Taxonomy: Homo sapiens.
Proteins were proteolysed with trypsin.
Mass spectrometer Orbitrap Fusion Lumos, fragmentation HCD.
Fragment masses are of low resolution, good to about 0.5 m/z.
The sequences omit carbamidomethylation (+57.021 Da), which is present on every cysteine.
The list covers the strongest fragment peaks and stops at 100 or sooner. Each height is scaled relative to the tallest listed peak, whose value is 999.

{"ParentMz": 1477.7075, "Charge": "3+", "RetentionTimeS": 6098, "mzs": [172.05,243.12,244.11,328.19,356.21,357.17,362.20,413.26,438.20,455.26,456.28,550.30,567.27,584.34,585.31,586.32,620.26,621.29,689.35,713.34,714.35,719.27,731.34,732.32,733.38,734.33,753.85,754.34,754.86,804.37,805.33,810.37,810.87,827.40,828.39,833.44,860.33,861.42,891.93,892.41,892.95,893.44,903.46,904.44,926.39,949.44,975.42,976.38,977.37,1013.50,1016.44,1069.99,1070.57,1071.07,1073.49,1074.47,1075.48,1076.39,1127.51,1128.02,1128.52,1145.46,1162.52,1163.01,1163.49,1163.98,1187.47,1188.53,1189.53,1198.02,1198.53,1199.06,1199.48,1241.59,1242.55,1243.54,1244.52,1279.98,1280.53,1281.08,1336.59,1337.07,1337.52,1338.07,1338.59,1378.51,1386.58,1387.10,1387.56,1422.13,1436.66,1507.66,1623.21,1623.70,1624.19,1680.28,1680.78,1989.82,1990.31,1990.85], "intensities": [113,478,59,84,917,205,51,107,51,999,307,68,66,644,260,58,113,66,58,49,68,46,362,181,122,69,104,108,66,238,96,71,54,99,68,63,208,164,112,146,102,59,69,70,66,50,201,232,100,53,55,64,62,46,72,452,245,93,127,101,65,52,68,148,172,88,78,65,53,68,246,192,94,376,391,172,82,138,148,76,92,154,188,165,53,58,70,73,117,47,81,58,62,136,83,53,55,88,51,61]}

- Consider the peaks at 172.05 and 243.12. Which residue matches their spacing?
  A difference of 71.07 is observed; it matches alanine (A), residue mass 71.04.

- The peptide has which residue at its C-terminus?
  The residue is lysine (K).

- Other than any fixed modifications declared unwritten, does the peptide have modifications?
  Yes, record carbamylation on the N-terminus.

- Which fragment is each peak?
  455.26: b4+
356.21: b3+
584.34: b5+
243.12: b2+
1074.47: b9+
1241.59: y11+
731.34: b6+
456.28: b4+ 13C
585.31: b5+ 13C
1198.53: y22++
1075.48: b9+ 13C
860.33: b7+
357.17: b3+ 13C
975.42: b8+
732.32: b6+ 13C
1337.07: y24++
1163.01: y21++
892.41: y16++
1279.98: y23++
1127.51: y10-NH3+ or y20++
172.05: b1+
754.34: y14++
827.40: y7+
328.19: a3+
1187.47: b10+
1073.49: y9+
828.39: y7+ 13C
714.35: b6-NH3+
550.30: y5+
567.27: b5-NH3+
926.39: y8+
1188.53: b10+ 13C
1623.21: y30++
1378.51: y12+
1680.28: b31++
438.20: b4-NH3+
362.20: y3+
1422.13: y26++

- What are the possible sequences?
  {"[+43.0058]-QALVEFEDVLGACNAVNYAADNQIYIAGHPAFVNYSTSQK": "fairly confident, 90%"}

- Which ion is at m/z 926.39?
  You are looking at y8+ at m/z 926.39, which corresponds to the last 8 residues (VNYSTSQK), charge 1+.

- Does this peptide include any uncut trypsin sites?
  There are none.

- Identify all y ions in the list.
  y3, y5, y7, y8, y9, y11, y12, y14, y16, y21, y22, y23, y24, y26 and y30.